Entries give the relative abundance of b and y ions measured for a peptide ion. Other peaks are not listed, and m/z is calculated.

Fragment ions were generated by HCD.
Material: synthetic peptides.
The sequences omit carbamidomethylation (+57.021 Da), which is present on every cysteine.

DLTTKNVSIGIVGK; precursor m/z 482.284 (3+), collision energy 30
147.113 → 9 (y1+)
204.134 → 28 (y2+)
229.118 → 27 (b2+)
237.158 → 1 (y5++)
293.700 → 6 (y6++)
303.203 → 31 (y3+)
330.166 → 5 (b3+)
337.179 → 2 (b6++)
337.216 → 1 (y7++)
386.714 → 2 (b7++)
416.287 → 9 (y4+)
430.230 → 4 (b8++)
431.214 → 2 (b4+)
473.308 → 89 (y5+)
507.819 → 22 (y10++)
558.343 → 18 (y11++)
559.309 → 5 (b5+)
586.392 → 44 (y6+)
608.867 → 100 (y12++)
665.409 → 1 (y13++)
673.352 → 7 (b6+)
772.420 → 10 (b7+)
859.452 → 11 (b8+)
886.536 → 15 (y9+)
1014.631 → 4 (y10+)
1029.557 → 1 (b10+)

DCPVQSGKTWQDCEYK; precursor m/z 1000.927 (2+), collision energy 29
147.113 → 8 (y1+)
276.065 → 34 (b2+)
310.176 → 23 (y2+)
373.118 → 10 (b3+)
439.219 → 4 (y3+)
472.186 → 18 (b4+)
599.249 → 20 (y4+)
600.245 → 9 (b5+)
687.277 → 4 (b6+)
714.276 → 14 (y5+)
765.338 → 11 (y12++)
814.872 → 5 (y13++)
842.335 → 11 (y6+)
863.399 → 100 (y14++)
943.414 → 35 (y15++)
973.441 → 5 (b9+)
1028.414 → 13 (y7+)
1129.462 → 18 (y8+)
1159.520 → 4 (b10+)
1257.557 → 4 (y9+)
1287.579 → 3 (b11+)
1314.578 → 12 (y10+)
1401.610 → 14 (y11+)
1402.606 → 9 (b12+)
1529.669 → 6 (y12+)

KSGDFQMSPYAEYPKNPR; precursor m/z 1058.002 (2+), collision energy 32
175.119 → 6 (y1+)
216.134 → 3 (b2+)
272.172 → 42 (y2+)
386.215 → 15 (y3+)
388.183 → 36 (b4+)
514.310 → 5 (y4+)
535.251 → 12 (b5+)
611.362 → 71 (y5+)
617.814 → 3 (y10++)
661.330 → 3 (y11++)
663.310 → 17 (b6+)
726.851 → 2 (y12++)
774.426 → 47 (y6+)
794.350 → 21 (b7+)
865.398 → 3 (b15++)
881.382 → 29 (b8+)
903.468 → 18 (y7+)
921.928 → 1 (y15++)
922.420 → 2 (b16++)
950.438 → 4 (y16++)
974.505 → 18 (y8+)
978.435 → 1 (b9+)
993.954 → 7 (y17++)
1137.569 → 7 (y9+)
1141.498 → 4 (b10+)
1212.535 → 4 (b11+)
1234.621 → 100 (y10+)
1321.654 → 60 (y11+)
1341.578 → 7 (b12+)
1452.694 → 33 (y12+)
1504.641 → 6 (b13+)
1580.753 → 9 (y13+)
1727.821 → 7 (y14+)
1729.789 → 3 (b15+)
1843.832 → 2 (b16+)

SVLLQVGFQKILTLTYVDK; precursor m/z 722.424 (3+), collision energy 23
147.113 → 3 (y1+)
187.108 → 35 (b2+)
262.140 → 2 (y2+)
300.192 → 34 (b3+)
361.208 → 2 (y3+)
413.276 → 12 (b4+)
420.229 → 2 (y7++)
524.271 → 3 (y4+)
541.334 → 7 (b5+)
550.827 → 14 (b10++)
597.361 → 2 (y10++)
607.369 → 16 (b11++)
625.319 → 12 (y5+)
640.403 → 8 (b6+)
663.911 → 9 (b12++)
714.435 → 2 (b13++)
734.924 → 12 (y12++)
738.403 → 10 (y6+)
763.435 → 40 (y13++)
812.969 → 32 (y14++)
839.451 → 36 (y7+)
876.998 → 69 (y15++)
933.540 → 58 (y16++)
952.535 → 31 (y8+)
972.551 → 5 (b9+)
990.082 → 100 (y17++)
1065.619 → 2 (y9+)
1100.646 → 8 (b10+)
1213.730 → 3 (b11+)

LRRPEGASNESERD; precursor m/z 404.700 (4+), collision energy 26
134.045 → 1 (y1+)
175.120 → 1 (b4+++)
213.650 → 1 (b3++)
253.614 → 3 (y4++)
270.192 → 1 (b2+)
290.146 → 13 (y2+)
326.698 → 3 (b5++)
355.209 → 4 (b6++)
390.727 → 27 (b7++)
419.188 → 36 (y3+)
426.294 → 1 (b3+)
434.243 → 33 (b8++)
491.265 → 100 (b9++)
494.918 → 1 (b13+++)
506.221 → 49 (y4+)
555.786 → 20 (b10++)
635.263 → 4 (y5+)

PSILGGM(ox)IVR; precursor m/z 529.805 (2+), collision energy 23
175.119 → 12 (y1+)
185.092 → 54 (b2+)
274.187 → 4 (y2+)
298.176 → 81 (b3+)
381.221 → 4 (y7++)
387.271 → 2 (y3+)
411.260 → 55 (b4+)
437.763 → 13 (y8++)
468.282 → 5 (b5+)
481.279 → 4 (y9++)
525.303 → 1 (b6+)
534.307 → 2 (y4+)
591.328 → 17 (y5+)
648.350 → 100 (y6+)
672.339 → 1 (b7+)
761.434 → 54 (y7+)
785.423 → 2 (b8+)
874.518 → 22 (y8+)
884.491 → 4 (b9+)
961.550 → 17 (y9+)

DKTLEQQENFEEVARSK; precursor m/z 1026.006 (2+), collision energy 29
244.129 → 41 (b2+)
345.177 → 34 (b3+)
390.246 → 25 (y3+)
458.261 → 35 (b4+)
461.283 → 56 (y4+)
560.352 → 42 (y5+)
587.304 → 40 (b5+)
689.394 → 40 (y6+)
715.362 → 26 (b6+)
732.857 → 10 (y12++)
797.379 → 21 (y13++)
818.437 → 29 (y7+)
843.421 → 17 (b7+)
853.921 → 52 (y14++)
904.445 → 98 (y15++)
909.437 → 39 (b15++)
952.953 → 31 (b16++)
965.505 → 25 (y8+)
968.492 → 100 (y16++)
972.463 → 20 (b8+)
1079.548 → 56 (y9+)
1208.591 → 54 (y10+)
1336.649 → 48 (y11+)
1362.617 → 6 (b11+)
1464.708 → 30 (y12+)
1593.750 → 8 (y13+)

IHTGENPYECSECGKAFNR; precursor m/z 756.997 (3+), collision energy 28
175.119 → 2 (y1+)
251.150 → 78 (b2+)
289.162 → 2 (y2+)
352.198 → 12 (b3+)
375.182 → 2 (b7++)
426.711 → 5 (y7++)
436.230 → 4 (y3+)
507.267 → 11 (y4+)
521.235 → 2 (b9++)
534.748 → 2 (y9++)
538.262 → 3 (b5+)
614.763 → 6 (y10++)
652.305 → 12 (b6+)
679.285 → 5 (y11++)
692.384 → 9 (y6+)
749.358 → 3 (b7+)
809.343 → 28 (y13++)
852.414 → 9 (y7+)
866.364 → 11 (y14++)
912.421 → 2 (b8+)
917.380 → 2 (b16++)
930.886 → 3 (y15++)
959.396 → 28 (y16++)
981.457 → 4 (y8+)
1009.920 → 100 (y17++)
1041.464 → 3 (b9+)
1068.489 → 6 (y9+)
1228.520 → 7 (y10+)
1357.562 → 5 (y11+)
1617.678 → 2 (y13+)

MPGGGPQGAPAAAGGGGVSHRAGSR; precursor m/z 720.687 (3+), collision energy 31
175.119 → 3 (y1+)
229.101 → 5 (b2+)
286.122 → 5 (b3+)
342.188 → 1 (y6++)
343.143 → 5 (b4+)
390.210 → 2 (y4+)
400.165 → 8 (b5+)
520.771 → 1 (y11++)
549.282 → 5 (y12++)
584.800 → 4 (y13++)
620.319 → 5 (y14++)
625.276 → 3 (b7+)
655.837 → 3 (y15++)
682.298 → 3 (b8+)
704.364 → 100 (y16++)
739.882 → 18 (y17++)
753.335 → 7 (b9+)
768.393 → 49 (y18++)
832.422 → 8 (y19++)
880.949 → 40 (y20++)
909.459 → 18 (y21++)
921.425 → 1 (b11+)
921.445 → 1 (b22++)
937.970 → 17 (y22++)
949.956 → 1 (b23++)
966.481 → 48 (y23++)
1015.007 → 19 (y24++)

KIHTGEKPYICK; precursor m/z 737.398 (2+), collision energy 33
147.113 → 10 (y1+)
242.186 → 5 (b2+)
307.143 → 88 (y2+)
379.245 → 25 (b3+)
420.228 → 17 (y3+)
480.293 → 9 (b4+)
527.788 → 3 (b9++)
537.314 → 3 (b5+)
548.279 → 6 (y9++)
583.291 → 4 (y4+)
584.330 → 8 (b10++)
616.808 → 100 (y10++)
664.345 → 26 (b11++)
666.357 → 12 (b6+)
673.350 → 31 (y11++)
680.344 → 47 (y5+)
794.452 → 18 (b7+)
808.439 → 13 (y6+)
937.481 → 4 (y7+)
994.503 → 35 (y8+)
1054.568 → 13 (b9+)
1095.550 → 46 (y9+)
1167.652 → 26 (b10+)
1232.609 → 20 (y10+)
1327.683 → 1 (b11+)
1345.693 → 8 (y11+)

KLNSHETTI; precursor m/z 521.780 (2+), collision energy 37
132.102 → 49 (y1+)
233.150 → 100 (y2+)
242.186 → 9 (b2+)
290.664 → 51 (b5++)
334.197 → 3 (y3+)
355.185 → 85 (b6++)
356.229 → 7 (b3+)
405.709 → 50 (b7++)
443.261 → 10 (b4+)
456.233 → 16 (b8++)
580.320 → 90 (b5+)
600.299 → 16 (y5+)
687.331 → 7 (y6+)
709.363 → 44 (b6+)
801.374 → 13 (y7+)
810.410 → 25 (b7+)
911.458 → 13 (b8+)
914.458 → 13 (y8+)

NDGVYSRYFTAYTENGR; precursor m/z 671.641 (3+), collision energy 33
175.119 → 8 (y1+)
230.077 → 68 (b2+)
232.140 → 2 (y2+)
287.099 → 37 (b3+)
346.183 → 17 (y3+)
386.167 → 7 (b4+)
475.226 → 15 (y4+)
576.274 → 35 (y5+)
689.331 → 7 (y11++)
732.847 → 19 (y12++)
739.337 → 36 (y6+)
792.363 → 8 (b7+)
810.374 → 26 (y7+)
814.379 → 100 (y13++)
863.913 → 16 (y14++)
892.424 → 63 (y15++)
911.422 → 20 (y8+)
949.937 → 15 (y16++)
955.427 → 28 (b8+)
1058.490 → 7 (y9+)
1221.553 → 6 (y10+)
1274.580 → 2 (b11+)